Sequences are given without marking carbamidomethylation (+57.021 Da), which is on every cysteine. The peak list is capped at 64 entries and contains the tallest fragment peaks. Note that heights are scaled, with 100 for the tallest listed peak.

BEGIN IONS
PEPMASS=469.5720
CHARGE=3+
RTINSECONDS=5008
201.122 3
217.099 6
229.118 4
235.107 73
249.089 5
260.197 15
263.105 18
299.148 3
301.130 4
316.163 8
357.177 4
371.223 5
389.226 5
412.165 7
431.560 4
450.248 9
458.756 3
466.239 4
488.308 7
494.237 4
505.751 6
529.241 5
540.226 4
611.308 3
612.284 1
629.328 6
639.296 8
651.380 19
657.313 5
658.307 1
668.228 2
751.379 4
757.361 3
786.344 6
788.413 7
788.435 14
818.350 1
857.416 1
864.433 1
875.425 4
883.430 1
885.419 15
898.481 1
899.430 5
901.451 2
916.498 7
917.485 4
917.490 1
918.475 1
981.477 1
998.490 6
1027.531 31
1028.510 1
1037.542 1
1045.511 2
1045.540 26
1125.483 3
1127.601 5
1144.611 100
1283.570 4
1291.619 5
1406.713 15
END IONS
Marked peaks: 260.197 [y2 +LK]; 488.308 [y4 +VE]; 651.380 [y5 +Y]; 788.435 [y6 +H]; 916.498 [y7 +Q]; 458.756 [y7^2]; 1045.540 [y8 +E]; 1144.611 [y9 +V]; 263.105 [b2 +DF]; 898.481 [y7-H2O]; 1027.531 [y8-H2O]; 1028.510 [y8-NH3]; 235.107 [a2]; 1406.713 [prec]; 229.118 [internal-VE]; 301.130 [internal-HY]; 357.177 [internal-VEQ]; 494.237 [internal-VEQH]; 529.241 [internal-HYVE]
Suggested sequence: DFVEQHYVELK, probability 0.99
Modifications: none; Theoretical neutral mass: 1405.6878 Da; Intensity explained: 66%; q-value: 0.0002; Protein: NADH dehydrogenase [ubiquinone] 1 alpha subcomplex subunit 2 (ndufa2.L, A0A1L8GWZ4); Precursor neutral mass: 1405.694 Da; Stretches of unproven order: D1-F2, V8-E9, L10-K11

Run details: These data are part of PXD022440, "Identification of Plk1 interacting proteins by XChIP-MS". The sample is from Xenopus laevis. Sample conditions: material: chromatin immunoprecipitate from sperm nuclei replicated in egg extract; extract: formaldehyde cross-linked chromatin immunoprecipitation, in-gel tryptic digest. Proteins were proteolysed with trypsin. For these measurements the instrument was TripleTOF 4600.